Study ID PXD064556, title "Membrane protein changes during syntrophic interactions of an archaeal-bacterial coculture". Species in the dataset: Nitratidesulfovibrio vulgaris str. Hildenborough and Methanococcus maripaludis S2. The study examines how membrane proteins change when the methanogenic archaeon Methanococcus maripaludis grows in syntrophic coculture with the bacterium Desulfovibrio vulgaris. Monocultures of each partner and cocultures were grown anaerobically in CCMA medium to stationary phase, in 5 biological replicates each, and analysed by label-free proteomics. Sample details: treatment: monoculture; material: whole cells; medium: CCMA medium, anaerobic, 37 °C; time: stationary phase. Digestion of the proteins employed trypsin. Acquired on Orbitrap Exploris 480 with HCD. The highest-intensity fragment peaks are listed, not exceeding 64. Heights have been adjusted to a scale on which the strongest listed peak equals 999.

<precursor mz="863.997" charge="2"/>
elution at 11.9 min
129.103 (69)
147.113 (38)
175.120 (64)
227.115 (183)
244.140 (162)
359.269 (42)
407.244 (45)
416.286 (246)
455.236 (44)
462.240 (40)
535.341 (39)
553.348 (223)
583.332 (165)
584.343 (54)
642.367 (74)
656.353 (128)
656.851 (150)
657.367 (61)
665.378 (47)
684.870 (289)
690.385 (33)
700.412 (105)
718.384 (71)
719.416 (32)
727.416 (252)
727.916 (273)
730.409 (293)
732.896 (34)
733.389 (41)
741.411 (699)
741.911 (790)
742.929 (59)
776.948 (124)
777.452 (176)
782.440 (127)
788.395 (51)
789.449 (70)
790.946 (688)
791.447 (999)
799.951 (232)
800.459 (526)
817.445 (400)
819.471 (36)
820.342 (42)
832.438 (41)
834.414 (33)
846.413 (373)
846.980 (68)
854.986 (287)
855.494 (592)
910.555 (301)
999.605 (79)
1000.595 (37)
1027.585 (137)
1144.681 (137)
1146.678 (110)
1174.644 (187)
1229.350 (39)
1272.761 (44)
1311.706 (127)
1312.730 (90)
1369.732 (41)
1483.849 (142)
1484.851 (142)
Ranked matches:
1) SRPNKPHPLFHGLVK | 0.99
Formula: C80H127N25O18 | Calculated mass: 1725.9791 Da | Intensity explained: 69% | Cleavages seen: 10 of 14 | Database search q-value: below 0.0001 | Protein match: CTP synthase (pyrG, Q6LYU4) | Residues: 514-528 | Taxon: Methanococcus maripaludis | Neutral mass: 1725.979 Da | Order not fixed by the main ion series: S1-R2, P3-N4, P6-H7, P8-L9
Assignments: 791.447 = b14²⁺ M+1, 741.911 = b13²⁺ M+1, 741.411 = b13²⁺, 790.946 = b14²⁺, 855.494 = precursor-NH3²⁺, 817.445 = b7, 910.555 = y8, 684.870 = b12²⁺, 854.986 = precursor-H2O²⁺, 416.286 = y4, 553.348 = y5, 1174.644 = b10, 227.115 = b2-NH3, 583.332 = b5, 244.140 = b2, 656.851 = b11²⁺ M+1, 1484.851 = y13 M+1, 1483.849 = y13, 1027.585 = b9, 1144.681 = y10, 656.353 = b11²⁺, 782.440 = b14-NH3²⁺, 1311.706 = b11, 700.412 = y6, 789.449 = a7, 129.103 = y1-H2O, 665.378 = PLFHGL internal, 407.244 = HGLV internal, 1272.761 = y11, 455.236 = b4, 359.269 = y3, 147.113 = y1, 732.896 = b13-NH3²⁺